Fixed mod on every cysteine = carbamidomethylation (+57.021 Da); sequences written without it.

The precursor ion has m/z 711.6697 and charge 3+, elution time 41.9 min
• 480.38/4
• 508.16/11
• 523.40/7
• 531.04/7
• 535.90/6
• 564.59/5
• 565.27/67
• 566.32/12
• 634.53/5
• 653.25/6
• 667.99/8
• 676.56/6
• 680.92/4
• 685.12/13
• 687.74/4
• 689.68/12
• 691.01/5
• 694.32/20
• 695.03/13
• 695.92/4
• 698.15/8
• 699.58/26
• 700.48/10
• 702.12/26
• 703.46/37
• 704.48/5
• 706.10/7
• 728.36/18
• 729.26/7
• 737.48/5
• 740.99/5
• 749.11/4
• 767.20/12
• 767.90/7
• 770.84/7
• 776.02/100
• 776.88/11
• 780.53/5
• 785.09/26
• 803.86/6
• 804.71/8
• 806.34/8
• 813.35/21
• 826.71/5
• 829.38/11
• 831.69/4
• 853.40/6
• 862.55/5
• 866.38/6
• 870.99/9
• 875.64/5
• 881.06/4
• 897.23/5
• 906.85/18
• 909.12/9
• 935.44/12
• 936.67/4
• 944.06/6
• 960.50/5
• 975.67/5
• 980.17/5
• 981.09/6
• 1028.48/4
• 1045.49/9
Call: DMYTLLHTLSETYGDAFR - 99%
Mods: none; Chemical formula: C95H141N23O31S; Calculated mass: 2131.9885 Da; Mass error: -0.6 ppm; Explained intensity: 52%; Bonds covered: 9 of 17; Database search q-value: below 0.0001; Stretches of unproven order: D1-M2, Y3-L6, H7-L9, S10-E11, F17-R18
Marked peaks:
• 480.38/4 unknown
• 508.16/11 y4
• 523.40/7 y9²⁺
• 531.04/7 unknown
• 535.90/6 unknown
• 564.59/5 unknown
• 565.27/67 y5
• 566.32/12 y5 M+1
• 634.53/5 unknown
• 653.25/6 unknown
• 667.99/8 unknown
• 676.56/6 unknown
• 680.92/4 unknown
• 685.12/13 unknown
• 687.74/4 unknown
• 689.68/12 unknown
• 691.01/5 unknown
• 694.32/20 b12-H2O²⁺
• 695.03/13 unknown
• 695.92/4 unknown
• 698.15/8 unknown
• 699.58/26 unknown
• 700.48/10 unknown
• 702.12/26 unknown
• 703.46/37 b12²⁺
• 704.48/5 unknown
• 706.10/7 unknown
• 728.36/18 y6
• 729.26/7 y6 M+1
• 737.48/5 b6
• 740.99/5 unknown
• 749.11/4 unknown
• 767.20/12 unknown
• 767.90/7 unknown
• 770.84/7 unknown
• 776.02/100 b13-H2O²⁺
• 776.88/11 unknown
• 780.53/5 unknown
• 785.09/26 b13²⁺
• 803.86/6 unknown
• 804.71/8 unknown
• 806.34/8 unknown
• 813.35/21 b14²⁺
• 826.71/5 unknown
• 829.38/11 y7
• 831.69/4 unknown
• 853.40/6 unknown
• 862.55/5 unknown
• 866.38/6 unknown
• 870.99/9 b15²⁺
• 875.64/5 unknown
• 881.06/4 unknown
• 897.23/5 unknown
• 906.85/18 b16²⁺
• 909.12/9 unknown
• 935.44/12 unknown
• 936.67/4 unknown
• 944.06/6 y16²⁺
• 960.50/5 unknown
• 975.67/5 unknown
• 980.17/5 unknown
• 981.09/6 unknown
• 1028.48/4 unknown
• 1045.49/9 y9

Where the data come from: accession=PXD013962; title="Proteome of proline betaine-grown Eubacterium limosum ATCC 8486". The sample comes from Eubacterium limosum. The sample: strain: ATCC 8486; material: cells; medium: defined medium with 50 mM proline betaine; treatment: growth substrate proline betaine. The sample was digested using trypsin. Acquisition instrument: Orbitrap Fusion. MS2 resolution: low (0.5 m/z tolerance).